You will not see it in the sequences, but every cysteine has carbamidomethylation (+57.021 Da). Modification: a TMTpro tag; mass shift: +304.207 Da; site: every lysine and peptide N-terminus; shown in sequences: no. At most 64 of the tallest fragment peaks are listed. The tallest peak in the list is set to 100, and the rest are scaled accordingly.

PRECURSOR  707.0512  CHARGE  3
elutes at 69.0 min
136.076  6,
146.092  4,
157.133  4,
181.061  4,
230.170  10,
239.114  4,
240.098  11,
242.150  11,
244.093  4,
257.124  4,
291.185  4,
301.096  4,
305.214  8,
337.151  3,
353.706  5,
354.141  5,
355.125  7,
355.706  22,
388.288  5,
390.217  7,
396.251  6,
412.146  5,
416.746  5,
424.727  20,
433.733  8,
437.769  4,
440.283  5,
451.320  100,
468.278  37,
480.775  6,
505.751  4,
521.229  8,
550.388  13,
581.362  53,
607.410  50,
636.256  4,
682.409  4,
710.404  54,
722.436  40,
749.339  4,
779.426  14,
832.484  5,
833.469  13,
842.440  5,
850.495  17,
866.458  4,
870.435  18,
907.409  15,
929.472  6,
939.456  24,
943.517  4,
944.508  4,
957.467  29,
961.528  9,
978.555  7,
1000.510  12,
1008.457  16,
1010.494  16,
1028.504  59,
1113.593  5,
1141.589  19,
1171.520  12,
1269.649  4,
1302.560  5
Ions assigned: 136.076 Imm-Y, 242.150 int(LQ), 244.093 int(QD), 257.124 int(QQ), 305.214 intact tag, 416.746 y5-H2O++, 440.283 a1, 451.320 y1, 468.278 b1, 480.775 y6-H2O++, 550.388 y2, 581.362 b2, 607.410 y3, 682.409 a3, 710.404 b3, 722.436 y4, 832.484 y5-H2O, 833.469 y5-NH3, 842.440 a4, 850.495 y5, 870.435 b4, 929.472 a5, 939.456 b5-H2O, 957.467 b5, 961.528 y6-NH3, 978.555 y6, 1000.510 a6, 1010.494 b6-H2O, 1028.504 b6, 1113.593 a7, 1141.589 b7, 1269.649 b8
Top hit: YLECSALQQDGVK
Posterior probability: 0.99
Next best: none close
Mods: only the fixed ones
Molecular formula: C80[13C]14H153N19[15N]4O29S
Calculated monoisotopic mass: 2118.1276 Da
Error: +1.9 ppm
Protein match: Rho-related GTP-binding protein RhoG (Rhog, P84096)
Protein positions: 154-166
Precursor neutral mass: 2118.132 Da
Stretches of unproven order: none

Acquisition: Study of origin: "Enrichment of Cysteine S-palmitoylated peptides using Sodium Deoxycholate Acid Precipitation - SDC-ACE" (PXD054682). Organisms in this study: Acyrthosiphon pisum and Mus musculus. Carbonate membrane enrichment, NEM blocking of free cysteines, Lys-C/trypsin digestion, TMTpro labelling, SDC acid precipitation, DTT de-palmitoylation and iodoacetamide alkylation, high-pH RP fractionation into 20 fractions; nanoLC C18, Orbitrap Exploris 480, HCD. Proteolysis was carried out with trypsin. Fragmented using HCD.